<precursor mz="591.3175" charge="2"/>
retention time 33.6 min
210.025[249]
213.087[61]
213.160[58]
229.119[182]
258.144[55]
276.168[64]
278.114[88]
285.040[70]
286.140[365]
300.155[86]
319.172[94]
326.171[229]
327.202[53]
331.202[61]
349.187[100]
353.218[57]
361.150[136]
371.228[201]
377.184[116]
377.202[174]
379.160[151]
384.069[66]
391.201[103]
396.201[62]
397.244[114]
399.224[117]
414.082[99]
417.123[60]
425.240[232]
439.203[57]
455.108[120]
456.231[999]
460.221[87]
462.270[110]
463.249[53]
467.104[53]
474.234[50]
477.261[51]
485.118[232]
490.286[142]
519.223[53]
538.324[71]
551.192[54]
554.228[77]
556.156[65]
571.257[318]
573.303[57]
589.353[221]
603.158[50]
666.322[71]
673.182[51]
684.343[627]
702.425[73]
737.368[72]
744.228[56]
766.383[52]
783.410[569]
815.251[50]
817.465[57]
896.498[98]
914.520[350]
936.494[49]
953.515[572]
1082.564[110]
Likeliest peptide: VEGLVLDHGSR - uncertain; VEGIVLDHGSR - uncertain
The sequence fits with Ile and with Leu.
Measured neutral mass: 1180.620 Da
Peak identities, assuming the first: 456.231 -> y4 | 684.343 -> y6 | 953.515 -> y9 | 783.410 -> y7 | 286.140 -> b3 | 571.257 -> y5 | 371.228 -> a4 | 229.119 -> b2 | 399.224 -> b4 | 1082.564 -> y10 | 896.498 -> y8 | 319.172 -> y3 | 300.155 -> internal-EGL | 554.228 -> y5-NH3 | 213.160 -> internal-LV | 439.203 -> y4-NH3 | 258.144 -> a3 | 766.383 -> y7-NH3 | 477.261 -> y9++ | 936.494 -> y9-NH3

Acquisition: Sample source (organism): Arabidopsis thaliana. The proteins had been digested by trypsin. MS/MS acquired on maXis.